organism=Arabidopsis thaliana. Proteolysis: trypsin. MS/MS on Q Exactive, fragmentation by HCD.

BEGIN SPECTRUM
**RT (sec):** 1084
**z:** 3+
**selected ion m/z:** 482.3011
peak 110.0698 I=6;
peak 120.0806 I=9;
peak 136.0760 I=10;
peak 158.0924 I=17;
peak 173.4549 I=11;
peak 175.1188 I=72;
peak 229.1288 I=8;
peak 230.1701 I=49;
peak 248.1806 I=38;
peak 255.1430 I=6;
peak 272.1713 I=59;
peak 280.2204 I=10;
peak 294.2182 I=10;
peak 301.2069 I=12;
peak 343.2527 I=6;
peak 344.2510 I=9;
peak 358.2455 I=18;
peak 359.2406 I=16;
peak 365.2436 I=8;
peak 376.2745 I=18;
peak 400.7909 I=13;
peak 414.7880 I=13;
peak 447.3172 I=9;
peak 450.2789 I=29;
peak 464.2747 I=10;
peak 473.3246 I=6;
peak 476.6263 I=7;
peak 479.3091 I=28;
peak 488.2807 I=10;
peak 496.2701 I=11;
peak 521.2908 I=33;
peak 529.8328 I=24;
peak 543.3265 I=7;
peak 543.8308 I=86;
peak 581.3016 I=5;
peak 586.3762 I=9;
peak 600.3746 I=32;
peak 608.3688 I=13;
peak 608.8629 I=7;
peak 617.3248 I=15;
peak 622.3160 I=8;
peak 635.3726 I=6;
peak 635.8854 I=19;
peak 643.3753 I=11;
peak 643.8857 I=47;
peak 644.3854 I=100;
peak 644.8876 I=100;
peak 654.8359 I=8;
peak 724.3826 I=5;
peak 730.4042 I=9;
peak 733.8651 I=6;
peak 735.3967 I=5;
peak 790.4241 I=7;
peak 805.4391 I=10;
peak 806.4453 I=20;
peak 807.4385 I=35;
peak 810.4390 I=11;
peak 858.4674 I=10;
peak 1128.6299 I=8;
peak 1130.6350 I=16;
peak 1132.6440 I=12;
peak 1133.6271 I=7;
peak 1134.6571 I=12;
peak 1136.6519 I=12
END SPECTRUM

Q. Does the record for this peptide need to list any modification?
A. Yes, report a TMT 6/10/11-plex tag on the N-terminus and a TMT 6/10/11-plex tag on K1.

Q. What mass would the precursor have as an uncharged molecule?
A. 1443.881 Da [(m/z − 1.00728) × 3].

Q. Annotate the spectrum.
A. 158.0924 y1-NH3, 175.1188 y1, 229.1288 y2-NH3, 230.1701 intact tag, 294.2182 b1 2+, 358.2455 b2 2+, 359.2406 y3, 414.7880 b3 2+, 476.6263 p-NH3 3+, 479.3091 b4 2+, 488.2807 y4, 543.8308 b5 2+, 600.3746 b6 2+, 617.3248 y5, 635.8854 b7 2+, 730.4042 y6, 858.4674 y7

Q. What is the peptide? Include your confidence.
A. (+229.16)-K(+229.16)QIEELAR - near certain

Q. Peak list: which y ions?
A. y1, y3, y4, y5, y6 and y7.

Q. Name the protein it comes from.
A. UDP-glycosyltransferase 75B1 (UGT75B1, Q9LR44), residues 274 to 281 (shared; other genes: 4).

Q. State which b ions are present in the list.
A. b1, b2, b3, b4, b5, b6 and b7.

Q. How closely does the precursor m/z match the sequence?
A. Calc. m/z 482.3011, error 0.0 ppm.